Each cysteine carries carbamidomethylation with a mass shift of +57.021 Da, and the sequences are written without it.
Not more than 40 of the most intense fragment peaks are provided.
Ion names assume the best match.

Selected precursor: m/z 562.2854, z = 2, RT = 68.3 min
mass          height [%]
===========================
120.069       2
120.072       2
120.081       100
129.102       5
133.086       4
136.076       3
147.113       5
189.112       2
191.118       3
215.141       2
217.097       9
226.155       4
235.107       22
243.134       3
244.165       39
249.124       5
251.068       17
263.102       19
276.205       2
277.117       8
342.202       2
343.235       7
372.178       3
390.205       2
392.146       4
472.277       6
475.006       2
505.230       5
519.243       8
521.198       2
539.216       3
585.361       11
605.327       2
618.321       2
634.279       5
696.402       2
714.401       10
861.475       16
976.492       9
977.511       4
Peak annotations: y1 +K 147.11; y2 +P 244.17; y3 +V 343.24; y4 +E 472.28; y5 +I 585.36; y6 +E 714.40; y7 +F 861.48; y8 +D 976.49; b2 +FD 263.10; b4 +FE 539.22; y1-H2O 129.10; y2-H2O 226.16; y6-H2O 696.40; b4-H2O 521.20; b5-H2O 634.28; a2 235.11; internal-EI-CO 215.14; internal-EI 243.13; internal-FE-CO 249.12; internal-FE 277.12; internal-IEV 342.20; internal-EIE 372.18; internal-FEI 390.21; internal-DFE 392.15; internal-DFEI 505.23; internal-FEIE 519.24; imm F 120.08
Peptide matches:
  FDFEIEVPK (0.99)
Elemental formula: C54H78N10O16; Calculated mass: 1122.5597 Da; Bond coverage: 8 of 8; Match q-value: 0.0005; From protein: Aminopeptidase (AO090102000639, Q2U9W4); Species: Aspergillus oryzae; Observed mass: 1122.556 Da; Specificity: one end was not made by the enzyme

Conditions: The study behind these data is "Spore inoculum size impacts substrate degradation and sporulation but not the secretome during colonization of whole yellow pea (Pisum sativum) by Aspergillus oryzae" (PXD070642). Species in the dataset: Lathyrus oleraceus and Aspergillus oryzae RIB40. The sample: material: aqueous extract of colonized pea; time: 7 days; medium: whole yellow pea (solid-state fermentation). Digest: trypsin. Recorded on Orbitrap Exploris 480.